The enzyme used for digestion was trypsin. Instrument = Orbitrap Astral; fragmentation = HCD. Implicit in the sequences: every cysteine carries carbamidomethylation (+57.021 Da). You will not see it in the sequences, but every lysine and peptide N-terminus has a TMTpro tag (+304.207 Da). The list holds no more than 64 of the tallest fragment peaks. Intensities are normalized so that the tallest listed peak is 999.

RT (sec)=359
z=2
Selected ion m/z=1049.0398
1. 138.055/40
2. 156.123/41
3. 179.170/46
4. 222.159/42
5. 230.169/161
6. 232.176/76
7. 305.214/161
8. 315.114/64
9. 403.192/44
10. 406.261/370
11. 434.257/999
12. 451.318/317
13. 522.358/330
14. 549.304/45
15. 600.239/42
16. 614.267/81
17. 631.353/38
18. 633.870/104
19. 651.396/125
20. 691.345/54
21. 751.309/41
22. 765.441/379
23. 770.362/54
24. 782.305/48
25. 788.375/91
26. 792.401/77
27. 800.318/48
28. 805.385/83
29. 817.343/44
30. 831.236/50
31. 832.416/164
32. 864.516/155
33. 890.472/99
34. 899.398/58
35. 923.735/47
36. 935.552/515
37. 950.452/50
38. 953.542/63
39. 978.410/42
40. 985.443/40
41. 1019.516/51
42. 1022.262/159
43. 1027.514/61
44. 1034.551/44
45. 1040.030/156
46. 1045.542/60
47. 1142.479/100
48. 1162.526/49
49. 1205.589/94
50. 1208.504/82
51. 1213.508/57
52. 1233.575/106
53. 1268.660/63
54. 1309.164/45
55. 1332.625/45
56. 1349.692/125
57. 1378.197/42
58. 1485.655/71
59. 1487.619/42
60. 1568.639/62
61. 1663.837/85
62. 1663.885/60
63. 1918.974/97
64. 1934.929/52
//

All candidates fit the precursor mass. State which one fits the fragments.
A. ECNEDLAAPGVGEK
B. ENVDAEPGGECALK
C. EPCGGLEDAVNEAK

Option C, EPCGGLEDAVNEAK. Matched fragment ions of the b and y series: 4 for A, 4 for B and 14 for C.

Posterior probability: 0.99
Peak labels: whole tag = 305.214, internal PCG = 315.114, a1+ = 406.261, b1+ = 434.257, y1+ = 451.318, y2+ = 522.358, y3+ = 651.396, b3+ = 691.345, y4+ = 765.441, b5+ = 805.385, y13++ = 832.416, y5+ = 864.516, y6+ = 935.552, precursor-H2O++ = 1040.030, b8+ = 1162.526, b9+ = 1233.575, b10+ = 1332.625, y13+ = 1663.837